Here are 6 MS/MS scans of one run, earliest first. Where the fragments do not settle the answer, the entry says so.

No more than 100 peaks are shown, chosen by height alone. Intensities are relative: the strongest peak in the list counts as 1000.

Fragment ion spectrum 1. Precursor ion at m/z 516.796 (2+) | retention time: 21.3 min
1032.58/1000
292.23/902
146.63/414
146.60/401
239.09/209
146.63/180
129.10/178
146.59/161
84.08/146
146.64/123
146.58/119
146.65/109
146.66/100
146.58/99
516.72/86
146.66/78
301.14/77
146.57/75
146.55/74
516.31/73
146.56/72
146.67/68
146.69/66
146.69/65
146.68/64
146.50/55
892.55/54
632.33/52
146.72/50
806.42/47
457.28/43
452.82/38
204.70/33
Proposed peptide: no confident match

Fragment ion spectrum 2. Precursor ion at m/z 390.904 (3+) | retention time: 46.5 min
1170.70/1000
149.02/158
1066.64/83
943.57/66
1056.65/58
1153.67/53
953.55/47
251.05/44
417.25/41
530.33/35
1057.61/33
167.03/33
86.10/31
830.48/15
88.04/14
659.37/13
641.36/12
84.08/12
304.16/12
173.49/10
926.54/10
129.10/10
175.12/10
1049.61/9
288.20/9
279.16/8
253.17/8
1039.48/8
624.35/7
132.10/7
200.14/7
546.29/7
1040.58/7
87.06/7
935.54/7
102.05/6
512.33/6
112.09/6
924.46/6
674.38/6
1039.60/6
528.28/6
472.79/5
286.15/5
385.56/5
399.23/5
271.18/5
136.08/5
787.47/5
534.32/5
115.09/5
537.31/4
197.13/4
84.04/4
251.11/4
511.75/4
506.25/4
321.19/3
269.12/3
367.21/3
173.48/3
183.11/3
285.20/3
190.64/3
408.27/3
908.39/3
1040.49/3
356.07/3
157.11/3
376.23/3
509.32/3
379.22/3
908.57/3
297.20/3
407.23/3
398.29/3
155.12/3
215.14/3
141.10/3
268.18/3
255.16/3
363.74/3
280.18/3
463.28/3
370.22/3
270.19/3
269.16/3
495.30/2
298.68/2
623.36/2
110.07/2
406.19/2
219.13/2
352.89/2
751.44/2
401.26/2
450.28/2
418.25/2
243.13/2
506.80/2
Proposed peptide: NLRKEIERL
ID confidence: fairly confident
Matched intensity: 65%
Assignments: 1170.70 [precursor], 943.57 [y7], 1056.65 [y8], 417.25 [y3], 530.33 [y4], 86.10 [L/I immonium], 659.37 [y5], 84.08 [K-NH3 immonium], 926.54 [y7-NH3], 288.20 [y2], 624.35 [b5-NH3], 132.10 [y1], 200.14 [a2], 87.06 [a1], 102.05 [E immonium], 512.33 [b4], 112.09 [R-NH3 immonium], 1039.60 [b8], 399.23 [y3-H2O], 271.18 [y2-NH3], 787.47 [y6], 84.04 [E-H2O immonium], 321.19 [b5 2+], 367.21 [b3-NH3], 463.28 [y7-H2O 2+], 270.19 [y2-H2O], 495.30 [b4-NH3], 623.36 [b5-H2O], 352.89 [y8 3+], 418.25 [y3 isotope]

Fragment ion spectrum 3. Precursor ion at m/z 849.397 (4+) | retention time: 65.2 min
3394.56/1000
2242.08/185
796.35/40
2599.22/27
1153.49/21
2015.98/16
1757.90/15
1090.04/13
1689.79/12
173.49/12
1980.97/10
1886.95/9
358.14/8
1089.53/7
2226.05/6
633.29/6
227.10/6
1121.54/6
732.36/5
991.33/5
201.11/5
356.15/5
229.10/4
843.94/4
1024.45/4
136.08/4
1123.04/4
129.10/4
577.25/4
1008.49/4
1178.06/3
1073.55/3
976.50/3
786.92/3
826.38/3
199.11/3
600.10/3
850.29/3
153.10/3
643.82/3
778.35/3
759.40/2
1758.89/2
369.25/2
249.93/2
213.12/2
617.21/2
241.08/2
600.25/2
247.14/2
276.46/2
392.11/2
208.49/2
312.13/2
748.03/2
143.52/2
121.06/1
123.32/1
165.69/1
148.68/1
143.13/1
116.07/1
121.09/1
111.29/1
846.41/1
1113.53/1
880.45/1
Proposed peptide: unassigned

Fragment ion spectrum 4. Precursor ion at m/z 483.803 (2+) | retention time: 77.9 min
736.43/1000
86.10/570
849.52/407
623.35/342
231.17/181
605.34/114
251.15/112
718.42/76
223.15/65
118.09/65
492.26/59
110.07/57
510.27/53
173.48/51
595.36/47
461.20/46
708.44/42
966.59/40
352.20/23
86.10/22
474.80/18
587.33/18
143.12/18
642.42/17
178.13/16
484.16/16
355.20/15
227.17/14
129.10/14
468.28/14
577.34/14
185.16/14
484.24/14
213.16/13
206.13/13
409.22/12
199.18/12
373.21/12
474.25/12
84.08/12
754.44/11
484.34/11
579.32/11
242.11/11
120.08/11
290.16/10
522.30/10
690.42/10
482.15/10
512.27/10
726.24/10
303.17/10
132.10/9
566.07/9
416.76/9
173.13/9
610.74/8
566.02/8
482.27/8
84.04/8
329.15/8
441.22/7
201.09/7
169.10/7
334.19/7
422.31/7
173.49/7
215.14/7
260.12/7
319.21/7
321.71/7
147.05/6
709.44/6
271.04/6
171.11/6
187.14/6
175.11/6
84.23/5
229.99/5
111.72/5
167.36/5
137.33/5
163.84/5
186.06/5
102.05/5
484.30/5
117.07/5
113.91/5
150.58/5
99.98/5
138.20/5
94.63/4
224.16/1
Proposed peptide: HLTGTLILV
ID confidence: confident
Matched intensity: 83%
Assignments: 736.43 [b7], 86.10 [L/I immonium], 849.52 [b8], 623.35 [b6], 231.17 [y2], 605.34 [b6-H2O], 251.15 [b2], 718.42 [b7-H2O], 223.15 [a2], 118.09 [y1], 492.26 [b5-H2O], 110.07 [H immonium], 510.27 [b5], 595.36 [a6], 708.44 [a7], 352.20 [b3], 474.80 [precursor-H2O 2+], 227.17 [int. LI], 213.16 [y2-H2O], 409.22 [b4], 199.18 [int. LI-CO], 373.21 [int. LTGT], 242.11 [int. TGT-H2O], 303.17 [b6-H2O 2+], 482.27 [a5], 334.19 [b3-H2O], 215.14 [int. LT], 260.12 [int. TGT], 709.44 [a7 isotope], 187.14 [int. LT-CO], 224.16 [a2 isotope]

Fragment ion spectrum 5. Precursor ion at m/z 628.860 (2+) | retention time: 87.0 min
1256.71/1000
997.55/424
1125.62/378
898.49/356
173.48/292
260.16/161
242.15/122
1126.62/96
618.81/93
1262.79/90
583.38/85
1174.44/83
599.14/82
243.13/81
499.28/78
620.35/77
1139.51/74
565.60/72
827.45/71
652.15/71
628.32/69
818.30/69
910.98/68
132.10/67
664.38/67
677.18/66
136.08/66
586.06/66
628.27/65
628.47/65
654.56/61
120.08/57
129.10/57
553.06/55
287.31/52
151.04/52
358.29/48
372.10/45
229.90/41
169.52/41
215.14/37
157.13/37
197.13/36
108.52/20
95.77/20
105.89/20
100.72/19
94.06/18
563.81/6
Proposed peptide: KLIDLEDAVQI
ID confidence: fairly confident
Matched intensity: 58%
Assignments: 1256.71 [precursor], 997.55 [b9], 1125.62 [b10], 898.49 [b8], 260.16 [y2], 242.15 [y2-H2O], 1126.62 [b10 isotope], 583.38 [b5], 243.13 [y2-NH3], 499.28 [b9 2+], 620.35 [precursor-NH3 2+], 827.45 [b7], 132.10 [y1]

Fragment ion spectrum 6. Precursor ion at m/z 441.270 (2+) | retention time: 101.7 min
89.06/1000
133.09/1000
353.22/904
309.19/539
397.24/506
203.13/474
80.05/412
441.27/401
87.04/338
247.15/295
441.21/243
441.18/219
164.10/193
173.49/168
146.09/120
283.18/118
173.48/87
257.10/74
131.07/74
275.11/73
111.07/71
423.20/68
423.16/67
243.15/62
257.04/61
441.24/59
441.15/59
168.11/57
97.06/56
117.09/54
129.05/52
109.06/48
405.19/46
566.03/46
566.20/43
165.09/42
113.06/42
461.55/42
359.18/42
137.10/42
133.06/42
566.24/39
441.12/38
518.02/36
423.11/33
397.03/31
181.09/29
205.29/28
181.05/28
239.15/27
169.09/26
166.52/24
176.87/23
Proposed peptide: no confident match

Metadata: The sample is from Homo sapiens. The sample: run type: fraction series; strain: SK-N-MC expressing HLA-A*02:01; material: cells; health: Ewing sarcoma; treatment: untreated; extract: HLA class I peptides (bb7.2 immunoprecipitation); fraction: 10. The experiment did not involve protease digestion of the sample. Instrument used: Orbitrap Fusion.